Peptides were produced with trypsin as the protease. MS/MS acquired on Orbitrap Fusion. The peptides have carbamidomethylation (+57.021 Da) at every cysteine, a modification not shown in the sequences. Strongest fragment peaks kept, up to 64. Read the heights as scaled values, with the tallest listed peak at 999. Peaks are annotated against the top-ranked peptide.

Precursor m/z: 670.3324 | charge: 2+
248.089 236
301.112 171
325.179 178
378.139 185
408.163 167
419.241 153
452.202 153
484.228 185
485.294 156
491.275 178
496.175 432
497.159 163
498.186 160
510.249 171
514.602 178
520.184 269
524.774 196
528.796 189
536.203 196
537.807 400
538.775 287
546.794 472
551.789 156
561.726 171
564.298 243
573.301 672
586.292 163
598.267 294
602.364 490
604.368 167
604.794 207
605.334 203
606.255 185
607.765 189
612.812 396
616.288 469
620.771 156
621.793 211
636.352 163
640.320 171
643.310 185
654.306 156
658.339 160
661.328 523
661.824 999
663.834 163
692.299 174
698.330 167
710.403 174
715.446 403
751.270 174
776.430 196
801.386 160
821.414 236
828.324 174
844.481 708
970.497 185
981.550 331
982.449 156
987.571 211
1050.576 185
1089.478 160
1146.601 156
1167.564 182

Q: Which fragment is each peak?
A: 602.364 y5 | 715.446 y6 +L | 844.481 y7 +E | 981.550 y8 +H | 491.275 y8^2 | 612.812 y10^2 +DQ | 496.175 b4 | 546.794 y9-17^2 | 661.328 precursor-18^2 | 661.824 precursor-17^2

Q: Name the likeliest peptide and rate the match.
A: DDQHELGELKR, 99%

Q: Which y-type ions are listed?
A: y5, y6, y7, y8 and y10.

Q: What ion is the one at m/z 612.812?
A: Ion y10^2 is the peak at m/z 612.812: the last 10 residues (DQHELGELKR), charge 2+.

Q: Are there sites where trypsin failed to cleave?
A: 1 altogether: after K10.

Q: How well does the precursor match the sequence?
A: The calculated m/z comes out at 670.3337, for an error of -1.9 ppm.